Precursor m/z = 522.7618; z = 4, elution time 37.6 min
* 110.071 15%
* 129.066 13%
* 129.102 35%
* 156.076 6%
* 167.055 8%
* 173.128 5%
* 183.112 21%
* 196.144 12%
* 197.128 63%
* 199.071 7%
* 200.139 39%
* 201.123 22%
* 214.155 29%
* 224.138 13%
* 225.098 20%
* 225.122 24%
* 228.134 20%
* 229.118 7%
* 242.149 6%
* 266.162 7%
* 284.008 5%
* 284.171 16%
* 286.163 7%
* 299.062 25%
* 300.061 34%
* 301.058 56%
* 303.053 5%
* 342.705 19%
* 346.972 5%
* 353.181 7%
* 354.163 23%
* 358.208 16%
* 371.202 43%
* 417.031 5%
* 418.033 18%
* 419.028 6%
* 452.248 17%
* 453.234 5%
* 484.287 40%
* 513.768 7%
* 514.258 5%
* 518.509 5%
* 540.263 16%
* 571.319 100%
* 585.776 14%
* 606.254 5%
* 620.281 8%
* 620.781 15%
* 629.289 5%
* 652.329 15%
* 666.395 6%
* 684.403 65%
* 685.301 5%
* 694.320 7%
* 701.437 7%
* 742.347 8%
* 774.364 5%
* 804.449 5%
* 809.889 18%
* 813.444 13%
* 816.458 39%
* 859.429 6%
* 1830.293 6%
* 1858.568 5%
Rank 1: QIEVAEKEM(ox)NSELSLSHK (confidence 99%)
Formula: C87H146N24O33S | Matched intensity: 58% | Backbone bonds with an ion: 9 of 17 | Precursor neutral mass: 2087.018 Da
Marked peaks: y2 = 284.171, y3 = 371.202, y4 = 484.287, y5 = 571.319, y5++ = 286.163, y6 = 684.403, y6++ = 342.705, y7 = 813.444, y13++ = 774.364, y14++ = 809.889, y14+++ = 540.263, b2 = 242.149, y1-H2O = 129.102, y2-H2O = 266.162, y6-H2O = 666.395, b2-H2O = 224.138, b2-NH3 = 225.122, b3-H2O = 353.181, b3-NH3 = 354.163, b4-H2O = 452.248, b4-NH3 = 453.234, b6-H2O = 652.329, b10-H2O++ = 585.776, b11-H2O++ = 629.289, a2 = 214.155, precursor-NH3++++ = 518.509, internal-LS-CO = 173.128, internal-LS-H2O = 183.112, internal-LS = 201.123, internal-SH = 225.098, internal-EV = 229.118, imm H = 110.071

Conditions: Derived from Homo sapiens. Cleaved with trypsin. Peptide fragmentation: HCD.